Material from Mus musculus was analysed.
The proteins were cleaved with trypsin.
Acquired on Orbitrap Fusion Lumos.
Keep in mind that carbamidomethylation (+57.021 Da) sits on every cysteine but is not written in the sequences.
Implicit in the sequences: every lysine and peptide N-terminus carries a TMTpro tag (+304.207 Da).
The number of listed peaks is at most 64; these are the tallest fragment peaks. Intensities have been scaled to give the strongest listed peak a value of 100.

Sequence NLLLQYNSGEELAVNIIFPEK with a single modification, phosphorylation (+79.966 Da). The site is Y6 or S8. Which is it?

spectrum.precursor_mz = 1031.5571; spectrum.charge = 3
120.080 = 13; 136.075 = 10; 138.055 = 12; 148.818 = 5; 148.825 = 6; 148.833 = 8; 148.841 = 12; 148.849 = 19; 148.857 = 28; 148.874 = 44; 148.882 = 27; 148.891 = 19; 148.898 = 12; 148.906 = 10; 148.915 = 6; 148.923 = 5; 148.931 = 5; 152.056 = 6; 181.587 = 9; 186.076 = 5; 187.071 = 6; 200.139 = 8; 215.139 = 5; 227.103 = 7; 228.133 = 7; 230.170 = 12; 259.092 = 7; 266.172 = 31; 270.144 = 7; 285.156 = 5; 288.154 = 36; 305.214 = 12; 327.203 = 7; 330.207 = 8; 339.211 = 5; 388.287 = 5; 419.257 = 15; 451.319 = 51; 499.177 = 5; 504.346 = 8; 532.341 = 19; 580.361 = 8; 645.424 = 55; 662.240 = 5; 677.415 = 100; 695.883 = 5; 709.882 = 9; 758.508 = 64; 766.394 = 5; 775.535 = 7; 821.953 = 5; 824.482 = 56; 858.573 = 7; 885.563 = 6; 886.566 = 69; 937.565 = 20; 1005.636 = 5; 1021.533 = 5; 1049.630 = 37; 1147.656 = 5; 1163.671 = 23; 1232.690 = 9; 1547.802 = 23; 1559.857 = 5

For b6 at 1049.630 and b7 at 1163.671, S8 gives a match and placement on Y6 gives none. The modification is located at S8, i.e. NLLLQYNS(ph)GEELAVNIIFPEK.

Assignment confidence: 0.99
Labelled peaks: 677.415: y3, 886.566: b5, 758.508: b4, 824.482: y4, 645.424: b3, 451.319: y1, 1049.630: b6, 1163.671: b7, 1547.802: b11-H3PO4, 937.565: y5, 532.341: b2, 419.257: b1, 120.080: immonium F, 305.214: intact tag, 136.075: immonium Y, 1232.690: b8-H3PO4, 580.361: y2, 200.139: internal NI-CO, 504.346: a2, 330.207: y3-H2O²⁺, 858.573: a5, 228.133: internal NI, 227.103: internal PE, 259.092: internal EE, 327.203: internal VNI, 187.071: internal GE, 1147.656: y7-NH3, 339.211: y3²⁺, 285.156: internal AVN